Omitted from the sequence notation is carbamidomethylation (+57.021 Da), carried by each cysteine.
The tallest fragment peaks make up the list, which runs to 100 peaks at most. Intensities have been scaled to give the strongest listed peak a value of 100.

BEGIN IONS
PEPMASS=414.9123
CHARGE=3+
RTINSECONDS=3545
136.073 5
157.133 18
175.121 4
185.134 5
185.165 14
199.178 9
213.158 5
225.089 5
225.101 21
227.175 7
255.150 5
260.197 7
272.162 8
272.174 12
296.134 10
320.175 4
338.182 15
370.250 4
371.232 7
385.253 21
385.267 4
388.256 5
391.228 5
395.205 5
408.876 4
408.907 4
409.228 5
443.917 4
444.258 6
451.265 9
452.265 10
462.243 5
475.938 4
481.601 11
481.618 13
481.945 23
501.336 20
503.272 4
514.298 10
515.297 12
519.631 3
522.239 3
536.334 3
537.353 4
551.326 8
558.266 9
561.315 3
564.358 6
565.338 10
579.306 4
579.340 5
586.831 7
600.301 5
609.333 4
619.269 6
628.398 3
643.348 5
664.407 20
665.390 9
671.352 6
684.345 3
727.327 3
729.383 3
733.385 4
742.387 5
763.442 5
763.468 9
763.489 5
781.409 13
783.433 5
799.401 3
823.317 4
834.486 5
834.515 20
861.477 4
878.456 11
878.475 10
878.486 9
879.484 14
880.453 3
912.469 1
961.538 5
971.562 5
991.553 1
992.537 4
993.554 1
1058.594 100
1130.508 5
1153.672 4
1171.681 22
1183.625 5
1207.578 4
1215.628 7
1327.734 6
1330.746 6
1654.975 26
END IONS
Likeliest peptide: ALSHAVYLQIK
Certainty: 99%
Mods: none; Intensity explained: 37%; Backbone bonds with an ion: 9 of 10; From protein: Cyclin-Y (D915_004173, A0A4E0RU34)
Peaks accounted for:
136.073: immonium Y
157.133: a(2)
260.197: y(2)
272.162: b(3)
296.134: SHA internal
338.182: LSH internal
371.232: y(3)-NH3
388.256: y(3)
395.205: SHAV internal
408.907: precursor-H2O+++
409.228: precursor-NH3+++
462.243: b(5)-H2O
501.336: y(4)
561.315: b(6)-H2O
664.407: y(5)
742.387: b(7)
763.468: y(6)
834.515: y(7)
971.562: y(8)
1058.594: y(9)
1153.672: y(10)-H2O
1171.681: y(10)

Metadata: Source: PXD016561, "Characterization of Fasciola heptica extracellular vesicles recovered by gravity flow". The sample derives from Fasciola hepatica. Recorded for this sample: material: extracellular vesicles from excretory-secretory products; time: adult stage, 5 h culture; extract: gravity flow dialysis isolation. Proteins were subjected to digestion with trypsin.